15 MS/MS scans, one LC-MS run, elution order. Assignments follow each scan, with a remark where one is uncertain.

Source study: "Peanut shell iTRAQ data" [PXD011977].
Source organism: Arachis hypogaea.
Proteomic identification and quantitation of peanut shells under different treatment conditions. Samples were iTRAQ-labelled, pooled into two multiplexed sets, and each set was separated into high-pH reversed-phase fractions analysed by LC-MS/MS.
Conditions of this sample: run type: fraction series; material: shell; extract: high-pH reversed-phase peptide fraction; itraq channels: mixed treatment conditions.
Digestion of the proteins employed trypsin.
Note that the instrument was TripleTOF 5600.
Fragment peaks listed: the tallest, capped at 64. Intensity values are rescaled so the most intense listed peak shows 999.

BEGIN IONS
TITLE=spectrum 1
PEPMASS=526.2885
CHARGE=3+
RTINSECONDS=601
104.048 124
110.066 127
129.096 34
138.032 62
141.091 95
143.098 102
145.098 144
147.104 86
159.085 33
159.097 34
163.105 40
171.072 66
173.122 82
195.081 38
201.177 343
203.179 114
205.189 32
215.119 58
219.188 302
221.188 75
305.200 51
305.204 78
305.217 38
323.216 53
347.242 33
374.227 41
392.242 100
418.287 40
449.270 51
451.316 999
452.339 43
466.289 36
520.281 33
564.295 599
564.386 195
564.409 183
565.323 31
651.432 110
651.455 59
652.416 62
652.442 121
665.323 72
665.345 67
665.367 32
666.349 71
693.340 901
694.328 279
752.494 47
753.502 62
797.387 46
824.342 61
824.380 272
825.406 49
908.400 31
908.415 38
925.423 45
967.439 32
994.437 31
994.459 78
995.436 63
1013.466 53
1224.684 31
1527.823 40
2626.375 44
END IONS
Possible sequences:
1. (+304.21)-SGDEMTSLK(+304.21) with an M+1 precursor [99%]
Theoretical neutral mass: 1574.8435 Da
Ions assigned:
451.316	y1+
693.340	b4+
564.295	b3+
824.380	b5+
564.409	y2+
651.432	y3+
392.242	b1+
666.349	a4+ M+1
665.345	a4+
995.436	b7-H2O+ M+1
753.502	y4+ M+1
449.270	b2+
752.494	y4+
925.423	b6+
305.217	intact tag
520.281	parent-NH3+++
994.437	b7-H2O+

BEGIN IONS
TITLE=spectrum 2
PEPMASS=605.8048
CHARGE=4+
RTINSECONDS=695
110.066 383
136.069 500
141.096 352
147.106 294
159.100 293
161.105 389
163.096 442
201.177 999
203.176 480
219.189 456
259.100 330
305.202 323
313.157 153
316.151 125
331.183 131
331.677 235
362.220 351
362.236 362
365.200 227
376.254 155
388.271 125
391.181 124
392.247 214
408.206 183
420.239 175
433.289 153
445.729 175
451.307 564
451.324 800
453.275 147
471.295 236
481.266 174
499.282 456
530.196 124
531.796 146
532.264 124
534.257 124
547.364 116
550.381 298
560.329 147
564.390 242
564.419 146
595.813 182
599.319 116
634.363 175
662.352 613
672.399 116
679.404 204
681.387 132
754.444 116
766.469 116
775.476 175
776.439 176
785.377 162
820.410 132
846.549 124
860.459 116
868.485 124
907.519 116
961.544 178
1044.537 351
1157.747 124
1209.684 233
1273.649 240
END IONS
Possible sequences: no reliable match

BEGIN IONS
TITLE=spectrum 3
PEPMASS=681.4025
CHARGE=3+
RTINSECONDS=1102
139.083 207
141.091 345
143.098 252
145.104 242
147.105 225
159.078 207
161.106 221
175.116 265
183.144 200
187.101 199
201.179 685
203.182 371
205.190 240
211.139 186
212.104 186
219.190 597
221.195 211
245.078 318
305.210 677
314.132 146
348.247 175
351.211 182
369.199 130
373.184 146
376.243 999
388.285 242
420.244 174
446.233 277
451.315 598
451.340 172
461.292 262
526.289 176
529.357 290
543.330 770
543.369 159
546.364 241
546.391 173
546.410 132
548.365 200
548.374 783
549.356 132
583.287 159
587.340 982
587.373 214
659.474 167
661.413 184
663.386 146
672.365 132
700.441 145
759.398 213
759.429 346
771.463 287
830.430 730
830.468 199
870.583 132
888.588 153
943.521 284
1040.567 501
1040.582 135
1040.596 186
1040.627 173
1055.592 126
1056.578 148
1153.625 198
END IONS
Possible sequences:
1. K(+304.21)LIGATNPLASEPGTIR [95%]
Theoretical neutral mass: 2041.1838 Da
Ions assigned:
543.330	y5+
830.430	y8+
305.210	intact tag
1040.567	y10+
529.357	b2-NH3+
943.521	y9+
175.116	y1+
759.398	y7+
526.289	y5-NH3+
546.391	b2+
659.474	b3+
888.588	b6+
314.132	internal SEP
672.365	y6+
870.583	b6-H2O+

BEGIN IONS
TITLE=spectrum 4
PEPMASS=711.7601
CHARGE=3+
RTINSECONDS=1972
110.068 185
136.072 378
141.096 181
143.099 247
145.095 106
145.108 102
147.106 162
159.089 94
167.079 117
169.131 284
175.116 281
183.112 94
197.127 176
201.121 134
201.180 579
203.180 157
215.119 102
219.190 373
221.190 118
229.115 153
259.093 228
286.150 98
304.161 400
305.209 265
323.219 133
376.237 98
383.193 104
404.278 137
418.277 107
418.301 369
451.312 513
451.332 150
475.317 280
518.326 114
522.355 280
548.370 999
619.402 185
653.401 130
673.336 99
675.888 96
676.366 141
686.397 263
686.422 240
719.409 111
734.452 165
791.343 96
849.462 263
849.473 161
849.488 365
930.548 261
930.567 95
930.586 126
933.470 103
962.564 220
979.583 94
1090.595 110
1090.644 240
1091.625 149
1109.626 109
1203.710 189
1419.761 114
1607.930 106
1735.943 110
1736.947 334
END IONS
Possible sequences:
1. (+304.21)-LGPNYLQLPVN(+0.98)APK(+304.21) [98%]
Theoretical neutral mass: 2132.2455 Da
Ions assigned:
548.370	y2+
451.312	y1+
418.301	b1+
475.317	b2+
305.209	intact tag
930.548	y6+
686.422	b4+
962.564	b6+
1203.710	b8+
619.402	y3+
849.473	b5+
383.193	internal PVN(+0.98)A

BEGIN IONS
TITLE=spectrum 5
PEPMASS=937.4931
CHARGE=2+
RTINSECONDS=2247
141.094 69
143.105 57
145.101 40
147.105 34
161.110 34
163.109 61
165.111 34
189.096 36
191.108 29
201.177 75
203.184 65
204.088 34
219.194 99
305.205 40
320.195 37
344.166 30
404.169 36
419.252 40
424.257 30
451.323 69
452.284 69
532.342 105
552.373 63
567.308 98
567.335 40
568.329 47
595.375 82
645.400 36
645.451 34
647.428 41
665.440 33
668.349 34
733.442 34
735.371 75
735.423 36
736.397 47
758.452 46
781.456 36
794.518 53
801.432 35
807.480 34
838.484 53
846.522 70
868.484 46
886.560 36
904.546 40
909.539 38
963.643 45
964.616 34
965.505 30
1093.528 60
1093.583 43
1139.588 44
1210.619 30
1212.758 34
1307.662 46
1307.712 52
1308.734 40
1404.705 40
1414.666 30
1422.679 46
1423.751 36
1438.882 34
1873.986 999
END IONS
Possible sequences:
1. (+304.21)-FN(+0.98)TIGVSDAISMGTR [70%]
Ions assigned:
567.308	b2+
735.371	y7+
452.284	b1+
1093.528	y11+
1422.679	y14+
1307.662	y13+
1139.588	b8+
1404.705	y14-H2O+
668.349	b3+
1210.619	b9+

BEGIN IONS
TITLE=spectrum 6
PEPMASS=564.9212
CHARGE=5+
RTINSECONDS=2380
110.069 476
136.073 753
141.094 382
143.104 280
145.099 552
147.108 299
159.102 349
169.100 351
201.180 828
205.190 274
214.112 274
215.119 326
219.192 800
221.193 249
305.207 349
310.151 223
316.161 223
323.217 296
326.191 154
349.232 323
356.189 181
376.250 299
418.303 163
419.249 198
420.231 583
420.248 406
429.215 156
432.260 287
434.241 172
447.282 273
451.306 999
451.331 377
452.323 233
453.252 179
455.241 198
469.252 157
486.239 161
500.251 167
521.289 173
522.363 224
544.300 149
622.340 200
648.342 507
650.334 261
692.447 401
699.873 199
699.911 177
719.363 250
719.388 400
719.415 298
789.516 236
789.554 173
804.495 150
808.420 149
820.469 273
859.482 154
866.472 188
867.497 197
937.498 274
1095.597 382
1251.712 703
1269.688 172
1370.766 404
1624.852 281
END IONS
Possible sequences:
1. (+304.21)-DVEAFAASGAAAAAAAAAPAAPVAAK(+304.21) with an M+1 precursor [90%]
Theoretical neutral mass: 2818.5439 Da
Organism: Arachis hypogaea
Ions assigned:
648.342	b3+
692.447	y4+
719.388	b4+
719.415	y14-NH3++
937.498	b6+
789.516	y5+
522.363	y2+
866.472	b5+

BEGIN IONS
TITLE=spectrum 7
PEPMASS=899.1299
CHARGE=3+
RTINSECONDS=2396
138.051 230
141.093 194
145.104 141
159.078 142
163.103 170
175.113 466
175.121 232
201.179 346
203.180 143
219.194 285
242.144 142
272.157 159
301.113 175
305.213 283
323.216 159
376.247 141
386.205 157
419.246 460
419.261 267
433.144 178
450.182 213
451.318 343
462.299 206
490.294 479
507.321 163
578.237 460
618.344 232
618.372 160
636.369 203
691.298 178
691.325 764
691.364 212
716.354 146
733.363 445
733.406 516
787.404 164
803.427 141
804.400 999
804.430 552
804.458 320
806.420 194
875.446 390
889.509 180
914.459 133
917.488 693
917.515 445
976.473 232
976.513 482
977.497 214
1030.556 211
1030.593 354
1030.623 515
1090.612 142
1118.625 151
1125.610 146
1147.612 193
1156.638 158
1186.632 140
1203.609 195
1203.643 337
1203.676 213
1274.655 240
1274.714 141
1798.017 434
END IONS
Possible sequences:
1. (+304.21)-NAQN(+0.98)AILSGC(+57.02)SAGGLTAILQC(+57.02)DR [98%]
Theoretical neutral mass: 2694.3372 Da
Ions assigned:
804.400	y6+
691.325	y5+
917.488	b6+
804.430	b5+
490.294	b2+
578.237	y4+
875.446	y7+
1030.593	b7+
305.213	intact tag
419.261	b1+
1274.655	y12+
175.121	y1+
618.344	b3+
976.473	y8+
450.182	y3+
462.299	a2+
1203.609	y11+
889.509	a6+
433.144	y3-NH3+
787.404	b5-NH3+
1156.638	b9-H2O+
716.354	b4-NH3+

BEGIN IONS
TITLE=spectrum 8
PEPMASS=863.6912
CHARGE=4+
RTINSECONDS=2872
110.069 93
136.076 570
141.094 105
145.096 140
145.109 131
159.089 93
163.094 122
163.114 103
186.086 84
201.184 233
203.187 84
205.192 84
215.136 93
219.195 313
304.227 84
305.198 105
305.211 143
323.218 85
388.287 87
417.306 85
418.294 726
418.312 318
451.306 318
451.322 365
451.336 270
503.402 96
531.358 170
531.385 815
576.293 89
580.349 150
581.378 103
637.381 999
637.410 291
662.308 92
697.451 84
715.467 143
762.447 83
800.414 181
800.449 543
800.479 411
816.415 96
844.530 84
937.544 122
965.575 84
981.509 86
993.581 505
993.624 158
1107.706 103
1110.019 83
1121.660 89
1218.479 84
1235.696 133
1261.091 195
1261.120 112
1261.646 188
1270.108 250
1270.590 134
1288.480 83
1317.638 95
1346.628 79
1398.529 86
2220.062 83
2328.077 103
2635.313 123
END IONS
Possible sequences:
1. (+304.21)-IIPSFMIQGGDFTHGN(+0.98)GMGGESIYGEK(+304.21) [55%]
2. (+304.21)-IIPSFMIQ(+0.98)GGDFTHGNGMGGESIYGEK(+304.21) [10%]
3. (+304.21)-IIPSFMIQGGDFTHGNGMGGESIYGEK(+304.21) with an M+1 precursor [5%]
Ions assigned for the first candidate:
637.381	y3+
531.385	b2+
418.294	b1+
136.076	immonium Y
800.449	y4+
993.581	b6+
451.322	y1+
1270.108	b22++
1261.091	b22-H2O++
580.349	y2+
715.467	b4+
2328.077	y20-H2O+
1317.638	b23-H2O++
110.069	immonium H
844.530	b5-H2O+
186.086	internal QG
697.451	b4-H2O+

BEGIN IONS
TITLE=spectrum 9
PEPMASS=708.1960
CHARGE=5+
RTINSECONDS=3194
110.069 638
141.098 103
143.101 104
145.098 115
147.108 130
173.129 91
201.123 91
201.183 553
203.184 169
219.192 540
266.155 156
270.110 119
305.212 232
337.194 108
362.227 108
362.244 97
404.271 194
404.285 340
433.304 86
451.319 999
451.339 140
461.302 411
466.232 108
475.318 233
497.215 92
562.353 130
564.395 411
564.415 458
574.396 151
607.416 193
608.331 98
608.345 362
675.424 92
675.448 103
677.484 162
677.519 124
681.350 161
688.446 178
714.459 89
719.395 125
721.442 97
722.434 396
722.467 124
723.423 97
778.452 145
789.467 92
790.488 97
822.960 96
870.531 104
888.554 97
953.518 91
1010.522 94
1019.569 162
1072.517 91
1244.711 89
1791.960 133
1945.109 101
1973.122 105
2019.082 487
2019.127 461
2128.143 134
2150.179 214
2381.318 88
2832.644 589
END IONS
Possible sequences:
1. (+304.21)-GVM(+15.99)LGPDQPVILHMLDIPPAAESLN(+0.98)GVK(+304.21) [80%]
Ions assigned:
451.319	y1+
110.069	immonium H
2019.082	b16-H2O+
461.302	b2+
722.434	y4+
608.345	b3+
305.212	intact tag
2150.179	b17+
607.416	y3+
778.452	b5+
1791.960	b14-NH3+
270.110	internal GPD
362.227	b1+
466.232	internal PPAAE
1010.522	b16-NH3++
433.304	a2+

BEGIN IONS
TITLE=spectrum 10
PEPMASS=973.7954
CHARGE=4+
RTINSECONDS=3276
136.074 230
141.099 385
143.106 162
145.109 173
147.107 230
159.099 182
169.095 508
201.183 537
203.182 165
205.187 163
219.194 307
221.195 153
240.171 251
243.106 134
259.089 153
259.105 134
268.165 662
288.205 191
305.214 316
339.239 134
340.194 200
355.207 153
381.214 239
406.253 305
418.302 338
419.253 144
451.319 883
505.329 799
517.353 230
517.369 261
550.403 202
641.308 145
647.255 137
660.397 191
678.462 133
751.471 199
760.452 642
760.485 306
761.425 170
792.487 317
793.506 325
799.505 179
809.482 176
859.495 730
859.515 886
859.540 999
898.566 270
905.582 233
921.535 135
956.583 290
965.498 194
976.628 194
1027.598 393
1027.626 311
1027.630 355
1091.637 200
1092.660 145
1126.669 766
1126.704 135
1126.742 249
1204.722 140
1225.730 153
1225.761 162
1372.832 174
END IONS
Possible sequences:
1. (+304.21)-TVPSAVPAVVFLSGGQSEEEATLNLN(+0.98)AINQVK(+304.21) [85%]
Theoretical neutral mass: 3891.1091 Da
Ions assigned:
859.515	b6+
451.319	y1+
505.329	b2+
1126.669	b9+
268.165	internal AVP
760.452	b5+
1027.598	b8+
792.487	y4+
305.214	intact tag
406.253	b1+
956.583	b7+
905.582	y5+
1091.637	y7+
976.628	y6+
1372.832	b11+
1225.761	b10+
1204.722	y8+

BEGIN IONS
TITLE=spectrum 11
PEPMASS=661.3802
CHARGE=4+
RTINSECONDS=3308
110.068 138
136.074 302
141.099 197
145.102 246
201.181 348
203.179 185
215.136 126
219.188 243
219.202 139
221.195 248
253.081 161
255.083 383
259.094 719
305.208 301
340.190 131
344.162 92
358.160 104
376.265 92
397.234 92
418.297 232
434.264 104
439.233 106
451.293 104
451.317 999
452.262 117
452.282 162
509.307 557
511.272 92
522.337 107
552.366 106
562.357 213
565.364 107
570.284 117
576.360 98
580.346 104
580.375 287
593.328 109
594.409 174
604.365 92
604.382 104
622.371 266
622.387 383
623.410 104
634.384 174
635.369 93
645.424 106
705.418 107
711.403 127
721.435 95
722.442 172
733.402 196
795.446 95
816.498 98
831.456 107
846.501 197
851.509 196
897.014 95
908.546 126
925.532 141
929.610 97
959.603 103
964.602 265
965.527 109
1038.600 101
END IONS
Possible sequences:
1. (+304.21)-FGIVEGLMTTVHSITATQK(+304.21) with an M+1 precursor [45%]
Ions assigned:
451.317	y1+
509.307	b2+
622.387	b3+
562.357	y2-NH3+
452.282	b1+
439.233	internal TTVH
604.382	b3-H2O+
795.446	b12++
397.234	y8+++

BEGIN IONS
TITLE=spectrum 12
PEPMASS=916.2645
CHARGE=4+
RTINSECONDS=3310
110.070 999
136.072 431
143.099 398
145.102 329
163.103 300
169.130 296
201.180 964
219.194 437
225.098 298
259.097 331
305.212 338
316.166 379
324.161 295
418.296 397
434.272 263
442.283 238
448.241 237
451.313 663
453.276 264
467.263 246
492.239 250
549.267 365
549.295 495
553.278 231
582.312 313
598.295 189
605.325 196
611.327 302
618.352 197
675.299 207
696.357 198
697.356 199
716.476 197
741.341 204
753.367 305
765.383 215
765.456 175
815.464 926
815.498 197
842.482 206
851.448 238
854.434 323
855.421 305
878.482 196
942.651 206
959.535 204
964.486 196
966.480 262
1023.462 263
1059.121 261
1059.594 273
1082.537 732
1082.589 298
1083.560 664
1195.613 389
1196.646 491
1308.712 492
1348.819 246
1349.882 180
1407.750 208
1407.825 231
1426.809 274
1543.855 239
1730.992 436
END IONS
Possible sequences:
1. (+304.21)-EDFGTIDILVHSLAN(+0.98)GPEVTK(+304.21)PLLETSR with an M+1 precursor [65%]
2. (+304.21)-EDFGTIDILVHSLANGPEVTK(+304.21)PLLETSR with an M+2 precursor [20%]
Ions assigned for the first candidate:
110.070	immonium H
815.464	y7+
1082.537	b7+
1308.712	b9+
1730.992	y13+
1195.613	b8+
305.212	intact tag
854.434	b5+
753.367	b4+
492.239	y4+
1348.819	y9+
1407.750	b10+
697.356	b3+ M+1
696.357	b3+
605.325	y5+

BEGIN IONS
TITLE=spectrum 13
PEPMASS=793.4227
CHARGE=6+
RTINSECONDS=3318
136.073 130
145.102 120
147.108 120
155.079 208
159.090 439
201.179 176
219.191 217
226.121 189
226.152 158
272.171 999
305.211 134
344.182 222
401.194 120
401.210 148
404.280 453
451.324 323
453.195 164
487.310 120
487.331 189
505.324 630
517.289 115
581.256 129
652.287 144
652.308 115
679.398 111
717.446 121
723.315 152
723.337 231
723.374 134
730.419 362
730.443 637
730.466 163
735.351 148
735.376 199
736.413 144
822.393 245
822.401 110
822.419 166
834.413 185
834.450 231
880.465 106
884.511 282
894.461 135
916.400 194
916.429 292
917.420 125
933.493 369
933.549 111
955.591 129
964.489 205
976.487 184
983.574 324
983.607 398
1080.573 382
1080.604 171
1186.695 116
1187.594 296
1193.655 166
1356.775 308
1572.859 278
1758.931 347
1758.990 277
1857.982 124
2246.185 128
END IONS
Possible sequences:
1. (+304.21)-VTPQPGVPPEEAGAAVAAESSTGTWTTVWTDGLTSLDRYK(+304.21) with an M+1 precursor [90%]
Theoretical neutral mass: 4753.4337 Da
Ions assigned:
730.443	b4+
505.324	b2+
404.280	b1+
159.090	immonium W
1758.931	y12+
983.574	b7+
451.324	y1+
1356.775	y9+
884.511	b6+
1572.859	y11+
453.195	internal PPEE
736.413	y10++
305.211	intact tag
136.073	immonium Y
581.256	internal PPEEAG
955.591	a7+
2246.185	y16+
1857.982	y13+
487.310	b2-H2O+
1186.695	y7+

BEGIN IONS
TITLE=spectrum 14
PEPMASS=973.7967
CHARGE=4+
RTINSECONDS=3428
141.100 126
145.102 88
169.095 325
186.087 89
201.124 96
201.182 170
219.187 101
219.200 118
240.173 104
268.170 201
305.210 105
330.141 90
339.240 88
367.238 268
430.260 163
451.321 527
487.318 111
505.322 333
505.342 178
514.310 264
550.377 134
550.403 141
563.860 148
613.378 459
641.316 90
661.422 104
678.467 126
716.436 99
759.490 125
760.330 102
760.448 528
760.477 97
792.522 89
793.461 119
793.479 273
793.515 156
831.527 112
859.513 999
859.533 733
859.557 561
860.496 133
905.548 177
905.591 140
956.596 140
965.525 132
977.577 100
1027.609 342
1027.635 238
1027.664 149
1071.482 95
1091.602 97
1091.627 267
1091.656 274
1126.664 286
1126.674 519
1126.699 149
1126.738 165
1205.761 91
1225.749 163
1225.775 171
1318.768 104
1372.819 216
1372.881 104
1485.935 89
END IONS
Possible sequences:
1. (+304.21)-TVPSAVPAVVFLSGGQSEEEATLNLNAIN(+0.98)QVK(+304.21) [75%]
2. (+304.21)-TVPSAVPAVVFLSGGQSEEEATLNLNAINQ(+0.98)VK(+304.21) [10%]
Ions assigned for the first candidate:
859.513	b6+
760.448	b5+
451.321	y1+
1126.674	b9+
1027.609	b8+
505.322	b2+
793.479	y4+
1091.627	y7+
1372.819	b11+
1225.749	b10+
550.377	y2+
793.461	y12-H2O++
831.527	a6+
487.318	b2-H2O+
305.210	intact tag
661.422	y3-NH3+
1318.768	y9+
977.577	y6+
716.436	y10++
330.141	internal SGGQ

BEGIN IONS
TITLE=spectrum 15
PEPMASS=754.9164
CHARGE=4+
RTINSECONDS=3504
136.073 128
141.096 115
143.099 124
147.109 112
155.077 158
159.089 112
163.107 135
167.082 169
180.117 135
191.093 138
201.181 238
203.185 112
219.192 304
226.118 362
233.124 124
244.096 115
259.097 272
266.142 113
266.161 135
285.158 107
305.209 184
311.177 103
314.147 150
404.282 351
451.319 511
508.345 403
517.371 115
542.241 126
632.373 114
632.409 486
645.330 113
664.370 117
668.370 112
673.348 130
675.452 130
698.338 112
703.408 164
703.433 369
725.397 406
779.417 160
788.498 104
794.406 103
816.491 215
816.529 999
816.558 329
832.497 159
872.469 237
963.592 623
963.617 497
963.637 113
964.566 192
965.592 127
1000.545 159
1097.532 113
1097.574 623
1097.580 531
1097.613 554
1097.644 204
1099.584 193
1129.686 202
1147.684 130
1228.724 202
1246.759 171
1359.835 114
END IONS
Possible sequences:
1. (+304.21)-VLDALFPSVLGGTC(+57.02)AIPGAFGC(+57.02)GK(+304.21) with an M+1 precursor [99%]
Theoretical neutral mass: 3014.6183 Da
Organism: Arachis hypogaea
Ions assigned:
816.529	b5+
963.592	b6+
1097.574	y8+
451.319	y1+
632.409	b3+
725.397	y4+
508.345	y2+
703.433	b4+
404.282	b1+
872.469	y5+
1129.686	b8-H2O+
1228.724	b9-H2O+
1246.759	b9+
1000.545	y7+
1147.684	b8+
517.371	b2+
1359.835	b10+
668.370	y3+